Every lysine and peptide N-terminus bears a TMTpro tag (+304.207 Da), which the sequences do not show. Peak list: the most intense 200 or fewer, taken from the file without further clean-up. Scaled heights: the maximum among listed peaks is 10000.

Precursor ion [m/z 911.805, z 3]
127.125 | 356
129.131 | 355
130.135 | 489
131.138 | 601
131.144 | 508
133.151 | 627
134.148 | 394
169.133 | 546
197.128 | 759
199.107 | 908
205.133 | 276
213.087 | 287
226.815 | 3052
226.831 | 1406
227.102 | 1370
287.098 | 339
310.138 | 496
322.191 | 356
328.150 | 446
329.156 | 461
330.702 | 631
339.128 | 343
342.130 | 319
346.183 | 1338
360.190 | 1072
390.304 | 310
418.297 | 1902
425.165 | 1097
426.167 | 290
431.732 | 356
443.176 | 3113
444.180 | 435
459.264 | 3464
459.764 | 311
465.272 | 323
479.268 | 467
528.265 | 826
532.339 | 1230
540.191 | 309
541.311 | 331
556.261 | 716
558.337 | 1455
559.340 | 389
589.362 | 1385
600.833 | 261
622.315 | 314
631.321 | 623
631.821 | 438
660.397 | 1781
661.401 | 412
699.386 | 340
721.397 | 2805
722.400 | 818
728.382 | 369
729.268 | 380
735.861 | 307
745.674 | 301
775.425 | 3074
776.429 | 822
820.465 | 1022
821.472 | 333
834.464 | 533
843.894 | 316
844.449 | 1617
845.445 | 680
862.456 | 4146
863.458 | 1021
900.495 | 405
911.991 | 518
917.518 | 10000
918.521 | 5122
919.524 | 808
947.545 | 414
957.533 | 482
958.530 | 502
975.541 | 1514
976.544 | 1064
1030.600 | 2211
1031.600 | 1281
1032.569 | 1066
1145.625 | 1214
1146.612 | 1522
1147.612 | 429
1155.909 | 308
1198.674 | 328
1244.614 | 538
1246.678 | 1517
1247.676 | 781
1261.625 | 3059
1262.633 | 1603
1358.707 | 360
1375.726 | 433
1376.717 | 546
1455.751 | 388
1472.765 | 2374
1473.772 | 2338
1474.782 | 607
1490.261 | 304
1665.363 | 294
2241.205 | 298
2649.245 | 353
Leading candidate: INGADSLGNDPETDLPVYVLNGR (confidence 99%)
Elemental formula: C112[13C]7H190N30[15N]2O41
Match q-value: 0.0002
Source protein: DNA topoisomerase 1 (topA, Q6MP96)
Residues: 665-687
Organism: Bdellovibrio bacteriovorus
Measured neutral mass: 2732.393 Da
Stretches of unproven order: N21-R23
Annotation: 127.125 (reporter) | 129.131 (reporter) | 130.135 (reporter) | 131.138 (reporter) | 131.144 (reporter) | 133.151 (reporter) | 134.148 (reporter) | 169.133 (int PV-CO) | 197.128 (int PV) | 199.107 (int PE-CO) | 213.087 (int DP) | 227.102 (int PE) | 287.098 (int GND) | 310.138 (int PET-H2O) | 328.150 (int PET) | 329.156 (y3-NH3) | 342.130 (int DPE) | 346.183 (y3) | 360.190 (int PVY) | 390.304 (a1) | 418.297 (b1) | 443.176 (int DPET) | 444.180 (int DPET M+1) | 459.264 (y4) | 532.339 (b2) | 541.311 (y5-NH3) | 556.261 (int PETDL) | 558.337 (y5) | 559.340 (y5 M+1) | 589.362 (b3) | 660.397 (b4) | 661.401 (b4 M+1) | 721.397 (y6) | 722.400 (y6 M+1) | 728.382 (y13-NH3^2) | 775.425 (b5) | 776.429 (b5 M+1) | 820.465 (y7) | 821.472 (y7 M+1) | 834.464 (a6) | 844.449 (b6-H2O) | 845.445 (b6-H2O M+1) | 862.456 (b6) | 863.458 (b6 M+1) | 900.495 (y8-NH3) | 917.518 (y8) | 918.521 (y8 M+1) | 919.524 (y8 M+2) | 947.545 (a7) | 957.533 (b7-H2O) | 958.530 (b7-H2O M+1) | 975.541 (b7) | 976.544 (b7 M+1) | 1030.600 (y9) | 1031.600 (y9 M+1) | 1032.569 (b8) | 1145.625 (y10) | 1146.612 (b9) | 1147.612 (b9 M+1) | 1244.614 (b10-NH3) | 1246.678 (y11) | 1247.676 (y11 M+1) | 1261.625 (b10) | 1262.633 (b10 M+1) | 1375.726 (y12) | 1455.751 (y13-NH3) | 1472.765 (y13) | 1473.772 (y13 M+1) | 1474.782 (y13 M+2)

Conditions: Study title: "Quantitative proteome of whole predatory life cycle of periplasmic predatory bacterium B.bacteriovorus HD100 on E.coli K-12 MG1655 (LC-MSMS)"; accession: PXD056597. The analysed material came from Bdellovibrio bacteriovorus HD100. Recorded for this sample: strain: HD100 and K-12 MG1655; material: cell pellet; genotype: wild type; medium: Ca/HEPES buffer. Peptides were produced with trypsin as the protease. MS instrument: Orbitrap Fusion Lumos.